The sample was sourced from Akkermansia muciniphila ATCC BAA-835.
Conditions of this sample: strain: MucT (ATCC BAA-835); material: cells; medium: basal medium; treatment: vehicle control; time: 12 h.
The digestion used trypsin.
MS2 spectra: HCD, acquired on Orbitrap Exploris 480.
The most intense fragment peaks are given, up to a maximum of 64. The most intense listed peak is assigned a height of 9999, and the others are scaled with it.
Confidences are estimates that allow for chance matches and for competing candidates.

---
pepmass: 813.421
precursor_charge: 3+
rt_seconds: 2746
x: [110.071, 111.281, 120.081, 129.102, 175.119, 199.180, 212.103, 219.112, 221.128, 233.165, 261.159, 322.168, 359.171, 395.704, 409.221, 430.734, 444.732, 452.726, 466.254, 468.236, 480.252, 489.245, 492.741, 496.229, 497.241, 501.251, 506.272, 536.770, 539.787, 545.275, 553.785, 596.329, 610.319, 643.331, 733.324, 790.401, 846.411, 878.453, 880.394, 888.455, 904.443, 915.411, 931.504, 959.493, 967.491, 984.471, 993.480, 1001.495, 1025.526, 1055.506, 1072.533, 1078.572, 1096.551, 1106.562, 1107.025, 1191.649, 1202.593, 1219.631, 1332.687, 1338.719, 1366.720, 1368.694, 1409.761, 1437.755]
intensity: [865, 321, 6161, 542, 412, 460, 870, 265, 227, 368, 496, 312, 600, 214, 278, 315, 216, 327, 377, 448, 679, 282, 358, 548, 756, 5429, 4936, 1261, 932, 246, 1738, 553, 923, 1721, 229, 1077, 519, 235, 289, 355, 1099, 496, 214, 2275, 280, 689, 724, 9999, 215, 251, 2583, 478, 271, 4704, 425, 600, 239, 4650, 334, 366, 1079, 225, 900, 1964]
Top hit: LLDERNFAFLFAPNFHPSFR [99%]
Monoisotopic mass: 2437.2331 Da
Intensity explained: 86%
Organism: Akkermansia muciniphila
Residues the ladder does not order: L1-F7, L10-F11, S18-F19
Peak identities: 110.071 -> imm H | 120.081 -> imm F | 175.119 -> y(1) | 199.180 -> a(2) | 212.103 -> int(PN) | 219.112 -> int(FA) | 233.165 -> int(FL-28) | 261.159 -> int(FL) | 322.168 -> y(5)^2+ | 359.171 -> int(PNF) | 395.704 -> y(6)^2+ | 409.221 -> y(3) | 444.732 -> b(7)^2+ | 452.726 -> y(7)^2+ | 480.252 -> b(8)^2+ | 489.245 -> y(4)-17 | 492.741 -> y(8)-17^2+ | 496.229 -> int(PNFH) | 501.251 -> y(8)^2+ | 506.272 -> y(4) | 536.770 -> y(9)^2+ | 545.275 -> b(9)-17^2+ | 553.785 -> b(9)^2+ | 643.331 -> y(5) | 790.401 -> y(6) | 888.455 -> b(7) | 904.443 -> y(7) | 931.504 -> a(8) | 959.493 -> b(8) | 984.471 -> y(8)-17 | 1001.495 -> y(8) | 1055.506 -> y(9)-17 | 1072.533 -> y(9) | 1078.572 -> a(9) | 1106.562 -> b(9) | 1219.631 -> precursor^2+ | 1332.687 -> y(11) | 1338.719 -> a(11) | 1366.720 -> b(11) | 1409.761 -> a(12) | 1437.755 -> b(12)